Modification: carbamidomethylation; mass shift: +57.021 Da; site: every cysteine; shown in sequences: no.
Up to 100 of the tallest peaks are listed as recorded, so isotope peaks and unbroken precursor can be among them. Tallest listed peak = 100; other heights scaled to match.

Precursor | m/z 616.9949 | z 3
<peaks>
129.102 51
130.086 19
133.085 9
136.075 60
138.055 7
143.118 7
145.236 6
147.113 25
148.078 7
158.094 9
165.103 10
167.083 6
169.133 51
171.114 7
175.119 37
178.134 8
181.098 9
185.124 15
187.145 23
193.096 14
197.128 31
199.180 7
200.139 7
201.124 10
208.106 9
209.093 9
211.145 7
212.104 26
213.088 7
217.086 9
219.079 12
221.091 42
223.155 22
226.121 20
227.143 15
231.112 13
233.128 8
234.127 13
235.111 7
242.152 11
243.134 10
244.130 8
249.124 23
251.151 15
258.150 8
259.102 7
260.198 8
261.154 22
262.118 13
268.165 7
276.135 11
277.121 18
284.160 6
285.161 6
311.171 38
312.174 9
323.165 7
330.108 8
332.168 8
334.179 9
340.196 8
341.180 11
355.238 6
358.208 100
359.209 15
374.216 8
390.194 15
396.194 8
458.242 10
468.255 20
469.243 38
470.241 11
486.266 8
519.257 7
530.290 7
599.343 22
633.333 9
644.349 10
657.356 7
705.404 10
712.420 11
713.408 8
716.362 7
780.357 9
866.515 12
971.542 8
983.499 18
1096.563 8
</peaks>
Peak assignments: y1-H2O 129.102; y1-NH3 130.086; immonium Y 136.075; y1 147.113; a2 193.096; b2 221.091; y2-NH3 244.130; y2 261.154; internal GLP 268.165; internal PVN 311.171; internal PVN M+1 312.174; b3 334.179; y3-H2O 340.196; y3-NH3 341.180; y3 358.208; y3 M+1 359.209; y4-H2O 468.255; y4-NH3 469.243; y4 486.266; b5 530.290; y5 599.343; b6 644.349; y6 712.420
Suggested sequence: YGLPVNFQAM[+15.9949]LLQPNK
How sure: secure
Error: +1.3 ppm
Intensity explained: 42%
Bonds covered: 10 of 15
Protein's organism: Mus musculus
Neutral mass: 1847.963 Da
Residues whose order the peaks leave open: Y1-G2, P4-V5, F7-M10

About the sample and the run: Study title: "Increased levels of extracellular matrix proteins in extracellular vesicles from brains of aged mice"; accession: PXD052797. The specimen is from Mus musculus. Sample conditions: strain: C57BL/6J; material: brain extracellular vesicles. Proteolysis was carried out with trypsin. These spectra were measured on Q Exactive HF.